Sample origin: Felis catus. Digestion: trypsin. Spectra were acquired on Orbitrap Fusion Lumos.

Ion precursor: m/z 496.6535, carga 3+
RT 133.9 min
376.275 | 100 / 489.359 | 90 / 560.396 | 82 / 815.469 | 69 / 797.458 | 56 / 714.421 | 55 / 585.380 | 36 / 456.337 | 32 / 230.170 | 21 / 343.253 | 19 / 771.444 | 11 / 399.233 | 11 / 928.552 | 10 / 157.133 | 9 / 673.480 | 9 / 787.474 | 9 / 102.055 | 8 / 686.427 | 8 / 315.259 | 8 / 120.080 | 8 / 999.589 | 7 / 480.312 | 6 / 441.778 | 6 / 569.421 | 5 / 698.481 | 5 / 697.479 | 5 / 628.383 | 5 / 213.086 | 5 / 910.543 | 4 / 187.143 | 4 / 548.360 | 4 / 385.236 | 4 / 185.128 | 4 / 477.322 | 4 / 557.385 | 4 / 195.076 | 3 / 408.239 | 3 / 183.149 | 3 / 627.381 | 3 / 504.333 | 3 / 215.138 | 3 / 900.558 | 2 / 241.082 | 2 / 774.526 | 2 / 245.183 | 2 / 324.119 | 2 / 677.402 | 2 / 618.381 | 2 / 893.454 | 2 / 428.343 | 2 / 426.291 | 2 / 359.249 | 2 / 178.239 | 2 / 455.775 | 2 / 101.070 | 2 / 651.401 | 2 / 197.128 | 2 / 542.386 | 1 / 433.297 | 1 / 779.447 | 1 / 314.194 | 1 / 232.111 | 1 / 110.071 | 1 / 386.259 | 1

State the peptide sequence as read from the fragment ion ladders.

Precursor m/z 496.6535, charge 3+, neutral mass 1486.939 Da.

y-ion series, C-terminus onward, starting at 19.018 (water plus a proton):
y1 376.275: +357.257 = K(+229.16)
y2 489.359: +113.084 = L/I
y3 560.396: +71.037 = A
y4 673.480: +113.084 = L/I
y5 774.526: +101.046 = T
What remains between the final y ion and the whole peptide (MH+)? 713.42 = a stretch that the mass alone does not identify

b series, read from the N-terminus, starting from a proton (1.007):
b1 343.253: +342.246 = L/I with the terminal +229.16
b2 456.337: +113.084 = L/I
b3 585.380: +129.043 = E
b4 714.421: +129.041 = E
b5 815.469: +101.048 = T
b6 928.552: +113.083 = L/I
b7 999.589: +71.037 = A
The gap from the last b ion to the whole peptide (MH+, less water) is 470.35, which corresponds to a gap that could be K(+229.16) + L/I

Matched peptide: (tmt)-IIEETLALK(tmt). Calculated mass: 1486.938 Da. These steps cannot tell L from I.

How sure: confident
Peak identities: 102.055 = imm(E) | 157.133 = int. LA-CO | 185.128 = int. LA | 187.143 = int. TL-CO | 197.128 = int. TL-H2O | 215.138 = int. TL | 230.170 = intact tag | 245.183 = y2^2 | 315.259 = a1 | 343.253 = b1 | 359.249 = y1-NH3 | 376.275 = y1 | 428.343 = a2 | 456.337 = b2 | 489.359 = y2 | 542.386 = y3-H2O | 557.385 = a3 | 560.396 = y3 | 585.380 = b3 | 673.480 = y4 | 686.427 = a4 | 714.421 = b4 | 774.526 = y5 | 787.474 = a5 | 797.458 = b5-H2O | 815.469 = b5 | 900.558 = a6 | 910.543 = b6-H2O | 928.552 = b6 | 999.589 = b7